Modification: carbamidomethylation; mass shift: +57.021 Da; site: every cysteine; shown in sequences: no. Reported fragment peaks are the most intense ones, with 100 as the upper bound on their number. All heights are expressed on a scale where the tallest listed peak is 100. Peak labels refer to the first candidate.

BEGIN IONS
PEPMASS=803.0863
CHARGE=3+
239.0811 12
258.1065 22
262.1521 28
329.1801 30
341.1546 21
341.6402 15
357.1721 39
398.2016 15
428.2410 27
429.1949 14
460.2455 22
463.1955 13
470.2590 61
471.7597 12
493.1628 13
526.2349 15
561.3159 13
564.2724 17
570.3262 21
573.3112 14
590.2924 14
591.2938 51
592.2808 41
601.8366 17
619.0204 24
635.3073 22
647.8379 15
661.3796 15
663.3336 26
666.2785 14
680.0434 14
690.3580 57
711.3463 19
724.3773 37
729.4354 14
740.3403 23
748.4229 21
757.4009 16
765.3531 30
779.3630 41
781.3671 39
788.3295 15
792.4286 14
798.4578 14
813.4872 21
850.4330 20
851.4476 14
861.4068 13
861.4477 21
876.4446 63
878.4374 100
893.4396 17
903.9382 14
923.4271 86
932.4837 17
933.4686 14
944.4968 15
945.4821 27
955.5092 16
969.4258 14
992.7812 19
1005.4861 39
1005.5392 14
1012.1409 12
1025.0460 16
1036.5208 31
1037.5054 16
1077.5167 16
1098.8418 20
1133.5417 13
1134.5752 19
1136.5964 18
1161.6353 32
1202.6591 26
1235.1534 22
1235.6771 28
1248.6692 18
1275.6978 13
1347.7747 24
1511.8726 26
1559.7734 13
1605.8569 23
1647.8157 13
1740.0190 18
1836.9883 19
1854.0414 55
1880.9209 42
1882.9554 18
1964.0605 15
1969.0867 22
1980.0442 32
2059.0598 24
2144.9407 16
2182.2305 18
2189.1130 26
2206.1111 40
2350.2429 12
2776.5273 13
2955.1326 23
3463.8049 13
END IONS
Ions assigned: y4 at 460.2455 | y5 +M at 591.2938 | y6 +V at 690.3580 | y7 +W at 876.4446 | y8 +E at 1005.4861 | y9 +Q at 1133.5417 | y16 at 1880.9209 | b3 +TVQ at 329.1801 | b11 at 1161.6353 | y19-H2O at 2189.1130 | b14-H2O^2 at 757.4009 | b15-H2O^2 at 850.4330
Candidate peptides:
- TVQVVPHITDAIQEWVMNQAK (confidence 90%)
Modified residues: none
Elemental formula: C107H171N29O32S
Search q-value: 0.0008
From protein: CTP synthase 2 (Ctps2, P70303)
Residues: 110-130
Organism: Mus musculus
Order not fixed by the main ion series: T1-Q3, P6-A11, N18-K21

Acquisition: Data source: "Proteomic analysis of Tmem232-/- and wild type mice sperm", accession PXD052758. Derived from Mus musculus. Conditions of this sample: material: sperm from caudal epididymis; time: 8 weeks old; multiplexed genotypes: Tmem232 knockout and wild type. For digestion, trypsin was used. The spectra were recorded on timsTOF Pro. Where isotope peaks gave a fragment's charge, it was converted to its singly charged m/z.